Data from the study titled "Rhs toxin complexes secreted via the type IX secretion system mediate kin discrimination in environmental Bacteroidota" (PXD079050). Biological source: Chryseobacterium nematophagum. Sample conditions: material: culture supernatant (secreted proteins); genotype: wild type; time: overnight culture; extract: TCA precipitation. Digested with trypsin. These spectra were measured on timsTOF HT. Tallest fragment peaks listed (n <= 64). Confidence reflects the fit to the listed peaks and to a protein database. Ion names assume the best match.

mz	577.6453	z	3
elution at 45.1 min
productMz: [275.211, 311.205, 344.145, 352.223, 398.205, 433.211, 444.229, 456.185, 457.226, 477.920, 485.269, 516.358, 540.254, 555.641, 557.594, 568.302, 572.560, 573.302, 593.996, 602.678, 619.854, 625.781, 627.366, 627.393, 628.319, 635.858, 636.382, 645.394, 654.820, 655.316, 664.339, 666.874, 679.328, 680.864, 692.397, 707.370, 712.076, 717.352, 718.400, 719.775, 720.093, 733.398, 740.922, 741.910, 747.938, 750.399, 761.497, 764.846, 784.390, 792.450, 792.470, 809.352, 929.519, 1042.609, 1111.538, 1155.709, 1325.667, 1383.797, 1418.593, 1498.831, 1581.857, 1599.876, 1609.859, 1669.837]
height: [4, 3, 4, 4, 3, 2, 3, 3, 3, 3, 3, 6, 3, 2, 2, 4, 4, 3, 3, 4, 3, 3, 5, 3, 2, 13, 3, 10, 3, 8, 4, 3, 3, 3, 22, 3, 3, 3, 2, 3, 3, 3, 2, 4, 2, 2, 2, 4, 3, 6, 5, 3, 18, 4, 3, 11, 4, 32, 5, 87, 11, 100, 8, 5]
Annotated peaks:
275.211  y(2)
516.358  y(4)
645.394  y(5)
792.470  y(6)
929.519  y(7)
1042.609  y(8)
1155.709  y(9)
635.858  y(10)++
1383.797  y(11)
692.397  y(11)++
1498.831  y(12)
1599.876  y(13)
627.393  y(5)-H2O
740.922  y(12)-H2O++
1581.857  y(13)-H2O
784.390  b(7)-H2O
344.145  internal-DLD
Match: MTDLDLLHFEQLKK, 99%
PTMs: none
Intensity explained: 67%
Cleavages seen: 11 of 13
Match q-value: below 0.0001
Measured neutral mass: 1729.914 Da
Order not shown by the fragments: Q11-L12